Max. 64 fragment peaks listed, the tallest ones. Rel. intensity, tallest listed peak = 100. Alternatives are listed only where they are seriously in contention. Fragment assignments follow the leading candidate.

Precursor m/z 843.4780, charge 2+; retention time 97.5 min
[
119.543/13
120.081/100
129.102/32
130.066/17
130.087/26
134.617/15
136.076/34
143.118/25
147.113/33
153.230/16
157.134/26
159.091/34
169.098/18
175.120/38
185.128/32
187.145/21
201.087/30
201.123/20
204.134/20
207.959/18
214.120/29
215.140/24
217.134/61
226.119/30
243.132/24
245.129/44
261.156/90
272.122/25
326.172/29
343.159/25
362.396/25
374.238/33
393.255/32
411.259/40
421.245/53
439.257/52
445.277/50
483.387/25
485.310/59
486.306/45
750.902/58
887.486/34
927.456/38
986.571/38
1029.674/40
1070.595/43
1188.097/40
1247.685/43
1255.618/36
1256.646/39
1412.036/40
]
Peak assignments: 147.113 y1 +K, 204.134 y2 +G, 261.156 y3 +G, 374.238 y4 +I, 445.277 y5 +A, 986.571 y10, 1247.685 y12 +FN, 326.172 b3 +[-17.0265]-QLT, 439.257 b4 +I, 129.102 y1-H2O, 130.087 y1-NH3, 421.245 b4-H2O, 411.259 a4, 120.081 F immonium
Candidate peptides:
1. [-17.0265]-QLTIFNTQAQIAIGGK (confidence 0.90)
Theoretical neutral mass: 1684.9148 Da | Error: +15.8 ppm | Intensity explained: 35% | Backbone bonds with an ion: 8 of 15 | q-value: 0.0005

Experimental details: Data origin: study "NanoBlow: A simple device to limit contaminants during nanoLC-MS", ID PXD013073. The sample analysed here came from Mus musculus. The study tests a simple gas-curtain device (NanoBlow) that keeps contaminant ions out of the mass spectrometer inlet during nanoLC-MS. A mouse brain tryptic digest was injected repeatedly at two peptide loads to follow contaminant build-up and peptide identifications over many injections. Conditions of this sample: material: brain tryptic digest; dose: 100 ng peptide injected. Digestion was done with trypsin. Spectra from Q Exactive, fragmentation method HCD.